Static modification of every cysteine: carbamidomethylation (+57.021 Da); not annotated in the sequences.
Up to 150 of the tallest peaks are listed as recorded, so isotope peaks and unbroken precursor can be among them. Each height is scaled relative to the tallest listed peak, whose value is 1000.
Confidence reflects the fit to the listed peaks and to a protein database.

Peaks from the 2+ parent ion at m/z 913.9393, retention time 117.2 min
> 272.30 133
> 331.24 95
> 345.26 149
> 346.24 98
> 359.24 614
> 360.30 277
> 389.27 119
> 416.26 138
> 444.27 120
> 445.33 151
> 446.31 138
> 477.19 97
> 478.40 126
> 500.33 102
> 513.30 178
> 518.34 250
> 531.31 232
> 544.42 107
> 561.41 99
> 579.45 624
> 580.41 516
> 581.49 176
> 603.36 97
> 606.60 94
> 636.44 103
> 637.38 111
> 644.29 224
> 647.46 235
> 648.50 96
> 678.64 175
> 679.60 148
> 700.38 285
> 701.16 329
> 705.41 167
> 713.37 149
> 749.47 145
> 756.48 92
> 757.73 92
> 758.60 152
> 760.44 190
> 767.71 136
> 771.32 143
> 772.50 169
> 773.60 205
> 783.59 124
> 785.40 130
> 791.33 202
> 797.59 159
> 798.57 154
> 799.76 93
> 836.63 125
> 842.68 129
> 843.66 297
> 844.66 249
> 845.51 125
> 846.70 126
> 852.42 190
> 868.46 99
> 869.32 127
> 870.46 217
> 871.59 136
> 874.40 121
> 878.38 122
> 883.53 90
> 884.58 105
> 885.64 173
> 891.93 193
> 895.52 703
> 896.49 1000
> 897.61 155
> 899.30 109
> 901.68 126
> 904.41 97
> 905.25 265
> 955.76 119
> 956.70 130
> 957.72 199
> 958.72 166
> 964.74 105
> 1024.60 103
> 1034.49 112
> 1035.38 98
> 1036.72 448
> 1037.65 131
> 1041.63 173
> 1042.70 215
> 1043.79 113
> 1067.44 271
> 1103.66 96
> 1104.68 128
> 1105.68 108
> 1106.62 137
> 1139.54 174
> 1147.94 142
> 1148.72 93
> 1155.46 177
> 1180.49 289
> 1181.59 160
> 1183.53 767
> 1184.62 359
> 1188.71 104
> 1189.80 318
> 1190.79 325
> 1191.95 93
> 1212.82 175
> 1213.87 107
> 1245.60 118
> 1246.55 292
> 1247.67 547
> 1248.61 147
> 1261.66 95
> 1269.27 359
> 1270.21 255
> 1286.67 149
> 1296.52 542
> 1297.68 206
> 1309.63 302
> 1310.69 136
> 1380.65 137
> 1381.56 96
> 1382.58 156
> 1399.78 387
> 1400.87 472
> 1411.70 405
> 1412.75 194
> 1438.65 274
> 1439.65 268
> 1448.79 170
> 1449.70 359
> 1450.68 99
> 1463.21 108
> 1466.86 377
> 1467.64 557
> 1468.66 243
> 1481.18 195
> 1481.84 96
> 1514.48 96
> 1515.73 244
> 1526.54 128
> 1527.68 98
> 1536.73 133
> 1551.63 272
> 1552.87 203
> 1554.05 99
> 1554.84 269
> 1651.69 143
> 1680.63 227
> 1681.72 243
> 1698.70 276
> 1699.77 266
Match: KGDDDIFEFLEELEK (confident)
Modified residues: none
Formula: C82H123N17O30
Precursor mass error: +1.0 ppm
Intensity explained: 25%
Bonds covered: 11 of 14
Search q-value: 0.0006
Species: Saccharomyces cerevisiae
Measured neutral mass: 1825.864 Da
Annotation: y3 at 389.27, b4 at 416.26, b5-H2O at 513.30, y4 at 518.34, b5 at 531.31, b6 at 644.29, y5 at 647.46, y5 isotope at 648.50, y6 at 760.44, b7 at 791.33, y8 at 1036.72, y8 isotope at 1037.65, b9 at 1067.44, b10 at 1180.49, b10 isotope at 1181.59, y9 at 1183.53, y9 isotope at 1184.62, y10 at 1296.52, y10 isotope at 1297.68, b11 at 1309.63, b11 isotope at 1310.69, y11 at 1411.70, y11 isotope at 1412.75, b12 at 1438.65, b12 isotope at 1439.65, y12 at 1526.54, y12 isotope at 1527.68, b13 at 1551.63, y14 at 1698.70, y14 isotope at 1699.77

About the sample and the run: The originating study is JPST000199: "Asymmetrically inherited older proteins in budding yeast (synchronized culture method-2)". The biological source of the sample is Saccharomyces cerevisiae. Sample details: run type: fraction series; material: daughter cells; time: one synchronized cell cycle from virgin G1 cells; fraction: 2. The proteins had been digested by trypsin. Recorded on LTQ Orbitrap. The fragment scans are low resolution (about ±0.5 m/z).